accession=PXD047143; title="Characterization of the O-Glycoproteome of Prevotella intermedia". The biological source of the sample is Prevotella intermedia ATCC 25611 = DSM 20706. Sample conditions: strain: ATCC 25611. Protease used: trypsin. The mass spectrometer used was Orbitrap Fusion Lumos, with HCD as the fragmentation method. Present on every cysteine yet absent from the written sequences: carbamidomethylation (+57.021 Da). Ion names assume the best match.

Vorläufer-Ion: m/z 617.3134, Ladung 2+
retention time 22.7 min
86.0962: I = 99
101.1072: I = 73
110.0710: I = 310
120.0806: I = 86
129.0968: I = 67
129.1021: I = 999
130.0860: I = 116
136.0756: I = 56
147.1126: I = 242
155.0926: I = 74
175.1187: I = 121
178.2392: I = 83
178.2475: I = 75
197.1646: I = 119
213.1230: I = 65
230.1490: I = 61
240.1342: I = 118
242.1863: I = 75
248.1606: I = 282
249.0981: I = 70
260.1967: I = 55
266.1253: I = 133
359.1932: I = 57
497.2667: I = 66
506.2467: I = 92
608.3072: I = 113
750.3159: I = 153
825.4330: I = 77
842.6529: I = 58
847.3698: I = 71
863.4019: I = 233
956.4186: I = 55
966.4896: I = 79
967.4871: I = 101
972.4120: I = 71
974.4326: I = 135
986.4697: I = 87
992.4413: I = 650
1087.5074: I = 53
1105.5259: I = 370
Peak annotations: y1 +K at 147.1126 | y2 +T at 248.1606 | y4 +EE at 506.2467 | y6 +ED at 750.3159 | y7 +I at 863.4019 | y8 +E at 992.4413 | y9 +I at 1105.5259 | b2 +KI at 242.1863 | b8 at 986.4697 | b9 +T at 1087.5074 | y1-18 at 129.1021 | y1-17 at 130.0860 | y2-18 at 230.1490 | y3-18 at 359.1932 | y8-18 at 974.4326 | a1 at 101.1072 | precursor-18^2+ at 608.3072 | Imm-L/I at 86.0962
ID: KIEIEDEETK
Estimated probability: 0.99
Competing matches: none found
Mods: none; Calculated monoisotopic mass: 1232.6136 Da; Precursor mass error: -1.1 ppm; Intensity explained: 66%; Protein match: Protein GrpE (grpE, A0A2D3NEK7)